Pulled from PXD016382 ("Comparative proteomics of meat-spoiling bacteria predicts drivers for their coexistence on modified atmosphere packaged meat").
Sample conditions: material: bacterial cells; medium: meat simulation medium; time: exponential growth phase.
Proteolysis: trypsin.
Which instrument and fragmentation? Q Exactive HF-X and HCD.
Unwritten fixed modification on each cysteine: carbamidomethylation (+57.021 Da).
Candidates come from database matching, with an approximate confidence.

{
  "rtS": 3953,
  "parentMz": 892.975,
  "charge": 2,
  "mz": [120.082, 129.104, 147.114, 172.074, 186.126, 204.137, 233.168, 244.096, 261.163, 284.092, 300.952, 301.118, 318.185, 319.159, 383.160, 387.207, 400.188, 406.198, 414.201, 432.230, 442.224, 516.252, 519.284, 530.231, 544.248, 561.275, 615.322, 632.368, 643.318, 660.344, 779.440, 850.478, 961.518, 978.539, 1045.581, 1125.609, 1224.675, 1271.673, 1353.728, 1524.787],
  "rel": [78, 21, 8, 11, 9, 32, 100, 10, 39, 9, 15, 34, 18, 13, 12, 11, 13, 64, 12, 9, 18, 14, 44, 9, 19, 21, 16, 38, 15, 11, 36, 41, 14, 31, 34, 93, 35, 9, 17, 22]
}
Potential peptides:
1) FLGNEVFQAFLLSDGK (confidence 0.99)
Chemical formula: C84H125N19O24; Explained intensity: 85%; Backbone bonds with an ion: 13 of 15; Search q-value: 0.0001; Protein match: Heme chaperone HemW (hemW, A0AAW9JR88); Measured neutral mass: 1783.935 Da
Peaks accounted for:
120.082 → imm(F)
129.104 → y1-H2O
147.114 → y1
172.074 → internal GN
186.126 → y2-H2O
204.137 → y2
233.168 → a2
244.096 → internal NE
261.163 → b2
301.118 → internal GNE
318.185 → b3
400.188 → internal GNEV
406.198 → y4
414.201 → internal LGNE
432.230 → b4
519.284 → y5
544.248 → b5-NH3
561.275 → b5
632.368 → y6
643.318 → b6-NH3
660.344 → b6
779.440 → y7
850.478 → y8
961.518 → y9-NH3
978.539 → y9
1125.609 → y10
1224.675 → y11
1353.728 → y12
1524.787 → y14